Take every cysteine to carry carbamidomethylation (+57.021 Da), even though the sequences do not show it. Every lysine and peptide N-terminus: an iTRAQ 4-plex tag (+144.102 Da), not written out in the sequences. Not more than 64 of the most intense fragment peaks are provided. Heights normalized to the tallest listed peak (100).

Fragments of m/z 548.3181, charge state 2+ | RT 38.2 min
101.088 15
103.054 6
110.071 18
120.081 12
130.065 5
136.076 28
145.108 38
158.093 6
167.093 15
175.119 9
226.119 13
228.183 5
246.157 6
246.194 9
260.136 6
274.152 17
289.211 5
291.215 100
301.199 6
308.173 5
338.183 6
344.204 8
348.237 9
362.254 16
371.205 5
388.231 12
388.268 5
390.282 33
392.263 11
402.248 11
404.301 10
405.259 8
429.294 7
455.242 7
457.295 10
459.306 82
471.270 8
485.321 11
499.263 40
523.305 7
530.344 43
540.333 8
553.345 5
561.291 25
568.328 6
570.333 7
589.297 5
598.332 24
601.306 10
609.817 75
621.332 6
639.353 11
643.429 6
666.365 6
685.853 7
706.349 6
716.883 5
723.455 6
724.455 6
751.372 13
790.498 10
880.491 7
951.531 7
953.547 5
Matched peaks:
  136.076 imm Y
  145.108 whole tag
  158.093 y1-NH3
  175.119 y1
  338.183 y2
  344.204 b3
  429.294 a4
  457.295 b4
  621.332 y5-H2O
  639.353 y5
  880.491 y8
Call: AAGLLSTYR
Conf.: likely
Also possible: n/a
Observed mass: 1094.622 Da

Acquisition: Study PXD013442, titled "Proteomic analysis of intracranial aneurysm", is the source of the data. The biological source of the sample is Homo sapiens. Sample details: material: brain vessel tissue; groups in itraq mix: control and three intracranial aneurysm subgroups (pooled). Proteolytic enzyme: trypsin. Instrument: LTQ Orbitrap (fragmentation by HCD).